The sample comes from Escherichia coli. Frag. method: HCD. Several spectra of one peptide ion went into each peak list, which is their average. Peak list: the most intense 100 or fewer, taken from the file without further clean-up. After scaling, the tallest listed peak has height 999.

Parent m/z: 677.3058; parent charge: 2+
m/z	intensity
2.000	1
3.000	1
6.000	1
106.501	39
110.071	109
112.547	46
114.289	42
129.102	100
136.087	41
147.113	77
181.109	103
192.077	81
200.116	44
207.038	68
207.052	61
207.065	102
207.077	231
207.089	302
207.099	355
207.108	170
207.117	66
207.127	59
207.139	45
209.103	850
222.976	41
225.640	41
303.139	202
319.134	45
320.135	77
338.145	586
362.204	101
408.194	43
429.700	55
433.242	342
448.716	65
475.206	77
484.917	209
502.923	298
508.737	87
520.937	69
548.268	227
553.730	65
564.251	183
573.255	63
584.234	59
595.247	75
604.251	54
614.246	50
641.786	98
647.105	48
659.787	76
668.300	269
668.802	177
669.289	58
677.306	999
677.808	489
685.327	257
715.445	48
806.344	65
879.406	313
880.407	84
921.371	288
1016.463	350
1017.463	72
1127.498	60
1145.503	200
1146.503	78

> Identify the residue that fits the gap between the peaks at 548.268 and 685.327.
The two peaks differ by 137.059; this matches histidine (H), residue mass 137.059.

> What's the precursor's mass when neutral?
1352.597 Da, found by subtracting 1.00728 from the m/z and multiplying the difference by 2.

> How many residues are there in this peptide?
Residue count: 13.

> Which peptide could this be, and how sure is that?
AHEHGHHDAGGTK (high)

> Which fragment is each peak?
110.071 imm(H) | 129.102 y1-H2O | 147.113 y1 | 181.109 a2 | 209.103 b2 | 320.135 b3-H2O | 338.145 b3 | 362.204 y4 | 433.242 y5 | 475.206 b4 | 508.737 y10²⁺ | 548.268 y6 | 553.730 b11²⁺ | 564.251 y11-H2O²⁺ | 573.255 y11²⁺ | 595.247 b12-H2O²⁺ | 604.251 b12²⁺ | 641.786 y12²⁺ | 668.300 prec-H2O²⁺ | 668.802 prec-H2O²⁺ iso1 | 669.289 b6 | 677.306 prec²⁺ | 677.808 prec²⁺ iso1 | 685.327 y7 | 806.344 b7 | 879.406 y9 | 880.407 y9 iso1 | 921.371 b8 | 1016.463 y10 | 1017.463 y10 iso1 | 1127.498 y11-H2O | 1145.503 y11 | 1146.503 y11 iso1